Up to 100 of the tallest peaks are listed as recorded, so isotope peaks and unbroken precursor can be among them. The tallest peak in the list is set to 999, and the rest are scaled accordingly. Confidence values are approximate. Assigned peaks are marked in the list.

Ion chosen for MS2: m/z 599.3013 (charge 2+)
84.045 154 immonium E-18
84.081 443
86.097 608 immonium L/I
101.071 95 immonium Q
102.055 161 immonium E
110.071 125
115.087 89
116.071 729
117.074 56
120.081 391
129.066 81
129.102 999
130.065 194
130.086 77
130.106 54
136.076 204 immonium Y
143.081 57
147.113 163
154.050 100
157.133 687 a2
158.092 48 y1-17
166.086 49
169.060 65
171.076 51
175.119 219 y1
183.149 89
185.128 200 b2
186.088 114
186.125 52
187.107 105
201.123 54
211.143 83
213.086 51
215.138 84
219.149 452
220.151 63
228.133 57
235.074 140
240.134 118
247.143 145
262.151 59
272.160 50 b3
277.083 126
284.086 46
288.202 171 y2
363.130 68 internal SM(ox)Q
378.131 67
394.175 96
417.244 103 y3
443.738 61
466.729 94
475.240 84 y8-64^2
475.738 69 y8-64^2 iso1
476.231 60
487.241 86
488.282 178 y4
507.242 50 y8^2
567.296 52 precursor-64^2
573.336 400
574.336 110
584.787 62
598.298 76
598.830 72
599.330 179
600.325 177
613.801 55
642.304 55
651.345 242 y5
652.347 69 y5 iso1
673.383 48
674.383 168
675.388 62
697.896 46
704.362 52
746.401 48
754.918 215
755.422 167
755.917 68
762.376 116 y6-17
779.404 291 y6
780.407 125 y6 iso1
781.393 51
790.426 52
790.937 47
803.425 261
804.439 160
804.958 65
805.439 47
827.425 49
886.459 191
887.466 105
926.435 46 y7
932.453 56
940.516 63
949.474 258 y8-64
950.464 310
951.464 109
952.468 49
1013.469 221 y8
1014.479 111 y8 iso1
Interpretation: AISM(ox)QYAELR, high, 99%
Modified residues: oxidation on M4
Monoisotopic mass: 1196.5860 Da
Precursor mass error: +1.7 ppm
Bond coverage: 8 of 9
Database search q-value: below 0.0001
Observed mass: 1196.588 Da
Stretches of unproven order: A1-I2

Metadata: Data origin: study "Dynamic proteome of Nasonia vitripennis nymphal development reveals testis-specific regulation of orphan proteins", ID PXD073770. Sample origin: Nasonia vitripennis. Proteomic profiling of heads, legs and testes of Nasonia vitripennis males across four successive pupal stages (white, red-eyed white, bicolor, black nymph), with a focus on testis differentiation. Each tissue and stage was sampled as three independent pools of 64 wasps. Proteins were cut into peptides with trypsin. Tandem mass spectra were obtained on Q Exactive HF.